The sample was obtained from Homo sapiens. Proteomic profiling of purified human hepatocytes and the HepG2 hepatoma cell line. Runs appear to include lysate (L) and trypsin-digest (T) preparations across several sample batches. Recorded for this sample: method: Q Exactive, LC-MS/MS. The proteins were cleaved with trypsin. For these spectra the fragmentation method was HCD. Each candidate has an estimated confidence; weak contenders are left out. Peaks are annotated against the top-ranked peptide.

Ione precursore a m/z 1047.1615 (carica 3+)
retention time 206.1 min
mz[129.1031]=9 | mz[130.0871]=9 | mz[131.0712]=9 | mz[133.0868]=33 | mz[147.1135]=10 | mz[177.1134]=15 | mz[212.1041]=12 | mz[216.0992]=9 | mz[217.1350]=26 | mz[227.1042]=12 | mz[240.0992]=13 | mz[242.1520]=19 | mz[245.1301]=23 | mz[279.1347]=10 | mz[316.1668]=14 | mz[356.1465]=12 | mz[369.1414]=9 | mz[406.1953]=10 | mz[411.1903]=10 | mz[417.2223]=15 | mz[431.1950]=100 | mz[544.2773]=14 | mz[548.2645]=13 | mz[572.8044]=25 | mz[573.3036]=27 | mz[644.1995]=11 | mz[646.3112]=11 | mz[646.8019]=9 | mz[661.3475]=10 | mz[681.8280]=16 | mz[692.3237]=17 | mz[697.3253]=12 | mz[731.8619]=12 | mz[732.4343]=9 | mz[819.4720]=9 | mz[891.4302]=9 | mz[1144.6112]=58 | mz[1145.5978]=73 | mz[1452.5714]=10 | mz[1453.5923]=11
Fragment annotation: 129.1031 = y1-18 | 130.0871 = y1-17 | 147.1135 = y1 | 240.0992 = b2-18 | 369.1414 = b3-18 | 572.8044 = y10(2+) | 573.3036 = y10(2+) isotope | 644.1995 = b5-18 | 1144.6112 = y10 | 1452.5714 = b12
Peptide: EQEC[+57.0215]DVKDYGDLPFADIPNDSPFQIVK
Confidence: low, 60%